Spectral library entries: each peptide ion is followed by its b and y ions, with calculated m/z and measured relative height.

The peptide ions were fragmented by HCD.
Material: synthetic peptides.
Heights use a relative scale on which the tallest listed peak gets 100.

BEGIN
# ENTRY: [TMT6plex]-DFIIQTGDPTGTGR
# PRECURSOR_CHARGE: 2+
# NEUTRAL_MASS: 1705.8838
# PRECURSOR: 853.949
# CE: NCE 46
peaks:
175.1190 18% y1
232.1404 5% y2
333.1881 3% y3
345.1971 100% b1
390.2096 7% y4
491.2572 8% y5
492.2656 74% b2
588.3100 78% y6
605.3496 40% b3
718.4337 11% b4
846.4922 3% b5
1102.5487 1% y11
1119.5884 1% b8
END

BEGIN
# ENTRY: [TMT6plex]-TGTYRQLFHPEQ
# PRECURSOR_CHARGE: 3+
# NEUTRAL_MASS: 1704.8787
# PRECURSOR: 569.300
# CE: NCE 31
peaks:
147.0764 13% y1
276.1190 4% y2
373.1718 44% y3
404.7294 3% b5++
468.7587 2% b6++
489.2870 2% b3
510.2307 1% y4
525.3007 5% b7++
598.8349 26% b8++
667.3644 100% b9++
780.4120 5% b11++
1196.6625 3% b8
END

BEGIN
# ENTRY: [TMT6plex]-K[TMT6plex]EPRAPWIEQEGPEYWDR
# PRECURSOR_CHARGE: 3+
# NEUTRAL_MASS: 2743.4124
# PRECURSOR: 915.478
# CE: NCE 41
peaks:
175.1190 100% y1
290.1459 8% y2
294.2177 2% b1++
358.7390 10% b2++
407.2654 2% b3++
476.2252 8% y3
485.3159 12% b4++
520.8345 2% b5++
587.4281 26% b1
639.2885 25% y4
662.4005 5% b7++
716.4707 27% b2
718.9426 4% b8++
783.4639 7% b9++
813.5234 2% b3
847.4932 4% b10++
865.3839 5% y6
912.0144 6% b11++
922.4053 22% y7
940.5251 7% b12++
1014.9818 7% y16++
1051.4480 3% y8
1053.5729 4% b14++
1179.5065 4% y9
1308.5491 3% y10
END

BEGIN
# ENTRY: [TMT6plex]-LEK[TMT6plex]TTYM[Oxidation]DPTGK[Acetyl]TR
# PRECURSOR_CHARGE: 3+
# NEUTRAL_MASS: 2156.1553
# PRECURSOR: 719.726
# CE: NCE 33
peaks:
175.1190 16% y1
276.1666 1% y2
343.2543 5% b1
351.2007 2% y6++
415.2810 6% b3++
465.8049 6% b4++
472.2969 6% b2
503.2936 3% y4
516.3287 14% b5++
597.8604 14% b6++
604.3413 2% y5
671.3781 4% b7++
701.3940 100% y6
728.8915 50% b8++
816.4210 3% y7
827.9418 1% b10++
843.4401 2% y12++
907.9614 1% y13++
941.5052 1% b12++
992.0291 2% b13++
END

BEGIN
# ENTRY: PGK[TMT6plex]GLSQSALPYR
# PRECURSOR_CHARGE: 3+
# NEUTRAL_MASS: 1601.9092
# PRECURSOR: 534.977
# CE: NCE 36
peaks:
155.0815 14% b2
175.1190 100% y1
256.6733 29% b3++
285.1841 36% b4++
338.1823 7% y2
341.7261 21% b5++
385.2421 14% b6++
435.2350 57% y3
449.2714 7% b7++
492.7874 7% b8++
512.3394 14% b3
528.3060 21% b9++
548.3191 29% y4
584.8480 14% b10++
619.3562 43% y5
682.4449 14% b5
706.3882 86% y6
724.9248 21% y11++
753.4355 43% y12++
769.4769 7% b6
834.4468 29% y7
921.4789 50% y8
END

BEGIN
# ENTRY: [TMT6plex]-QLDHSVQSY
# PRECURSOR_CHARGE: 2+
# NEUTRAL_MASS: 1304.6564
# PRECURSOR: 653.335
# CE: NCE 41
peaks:
182.0812 7% y1
269.1132 2% y2
358.2288 13% b1
362.2030 37% b4++
405.7190 21% b5++
455.2532 1% b6++
471.3128 10% b2
586.3398 100% b3
723.3987 11% b4
810.4307 8% b5
909.4991 1% b6
END

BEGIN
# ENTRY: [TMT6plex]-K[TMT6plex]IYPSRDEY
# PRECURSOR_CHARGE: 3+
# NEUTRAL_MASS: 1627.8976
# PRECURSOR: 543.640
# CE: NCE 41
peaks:
182.0812 20% y1
294.2177 53% b1++
350.7597 52% b2++
432.2914 100% b3++
480.8178 5% b4++
524.3338 32% b5++
582.2518 4% y4
587.4281 20% b1
602.3843 2% b6++
700.5121 9% b2
766.3366 74% y6
863.5755 9% b3
929.4000 29% y7
1042.4840 29% y8
END

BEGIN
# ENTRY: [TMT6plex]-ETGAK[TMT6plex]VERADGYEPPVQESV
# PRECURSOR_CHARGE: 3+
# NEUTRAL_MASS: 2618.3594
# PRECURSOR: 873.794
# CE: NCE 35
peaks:
118.0863 11% y1
205.1183 20% y2
334.1609 3% y3
359.2128 7% b1
460.2605 3% b2
462.2195 4% y4
473.2921 4% b5++
522.8263 3% b6++
587.3476 5% b7++
588.3190 1% b4
658.3406 4% y6
665.3982 4% b8++
700.9167 3% b9++
755.3934 35% y7
758.4302 50% b10++
786.9409 7% b11++
868.4726 23% b12++
932.9939 100% b13++
945.5770 1% b5
981.5203 23% b14++
1016.5311 3% y16++
1030.0466 14% b15++
1079.5808 23% b16++
1143.6101 7% b17++
1173.6880 1% b7
1208.1315 3% b18++
END

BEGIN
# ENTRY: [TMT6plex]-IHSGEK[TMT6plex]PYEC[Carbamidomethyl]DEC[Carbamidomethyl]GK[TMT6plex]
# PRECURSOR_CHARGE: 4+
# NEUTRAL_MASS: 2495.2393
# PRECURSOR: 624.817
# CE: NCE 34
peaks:
217.1522 1% y2++
240.6602 4% b2++
284.1762 4% b3++
297.1676 14% y3++
312.6870 3% b4++
343.2543 8% b1
370.8939 14% b6+++
376.2757 15% y1
377.2083 8% b5++
403.2448 6% b7+++
433.2972 82% y2
457.5993 7% b8+++
480.3132 10% b2
499.2177 2% y6++
500.6135 20% b9+++
553.9570 8% b10+++
555.8372 100% b6++
567.3452 1% b3
592.2993 42% b11+++
593.3278 63% y3
604.3636 3% b7++
624.3667 49% b4
635.3135 18% b12+++
685.8953 13% b8++
688.6571 2% b13+++
693.7970 4% y9++
722.3704 13% y4
750.4166 26% b9++
753.4092 4% b5
830.4319 4% b10++
837.3974 8% y5
887.9454 18% b11++
952.4667 12% b12++
997.4280 2% y6
1126.4706 1% y7
END